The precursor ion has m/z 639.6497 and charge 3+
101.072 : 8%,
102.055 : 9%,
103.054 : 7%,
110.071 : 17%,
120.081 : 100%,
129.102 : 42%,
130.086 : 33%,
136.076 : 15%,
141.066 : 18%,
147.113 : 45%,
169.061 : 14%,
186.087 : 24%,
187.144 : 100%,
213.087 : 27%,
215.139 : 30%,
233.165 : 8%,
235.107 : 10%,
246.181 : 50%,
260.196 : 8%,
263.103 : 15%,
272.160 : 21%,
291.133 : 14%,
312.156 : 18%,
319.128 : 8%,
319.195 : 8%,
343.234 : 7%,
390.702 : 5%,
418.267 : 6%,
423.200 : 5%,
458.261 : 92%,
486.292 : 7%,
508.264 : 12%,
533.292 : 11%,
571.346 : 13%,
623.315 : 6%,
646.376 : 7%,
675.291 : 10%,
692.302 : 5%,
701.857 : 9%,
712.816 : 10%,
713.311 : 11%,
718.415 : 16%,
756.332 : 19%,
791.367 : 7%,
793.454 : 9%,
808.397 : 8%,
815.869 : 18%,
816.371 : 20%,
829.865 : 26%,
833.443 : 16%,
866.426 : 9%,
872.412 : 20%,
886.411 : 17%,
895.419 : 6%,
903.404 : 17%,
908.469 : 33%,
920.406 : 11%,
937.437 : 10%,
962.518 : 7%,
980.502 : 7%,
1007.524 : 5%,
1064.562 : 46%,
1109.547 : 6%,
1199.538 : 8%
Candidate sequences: {"ANETVHGVEFDFIPDVK": "99%"}
Modified residues: none
Calculated monoisotopic mass: 1915.9316 Da
Precursor error: -2.3 ppm
Explained intensity: 52%
Bonds covered: 10 of 16
Protein: Phosphoserine aminotransferase (PSAT1, Q9Y617)
Position in protein: 153-169
Organism: Homo sapiens
Stretches of unproven order: A1-N2, E3-V5, H6-V8, P14-D15
Identified fragments: 102.06 imm(E) | 110.07 imm(H) | 120.08 imm(F) | 129.10 y1-H2O | 130.09 y1-NH3 | 147.11 y1 | 169.06 b2-NH3 | 186.09 b2 | 213.09 PD internal | 235.11 FD-CO internal | 246.18 y2 | 263.10 FD internal | 312.16 PDV internal | 423.20 HGVE internal | 458.26 y4 | 571.35 y5 | 692.30 b7-NH3 | 701.86 y12(2+) | 718.42 y6 | 791.37 b8-NH3 | 808.40 b8 | 833.44 y7 | 866.43 y15(2+) | 920.41 b9-NH3 | 937.44 b9 | 980.50 y8 | 1109.55 y9 | 1199.54 b11

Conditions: organism=Homo sapiens. The fragmentation method was HCD.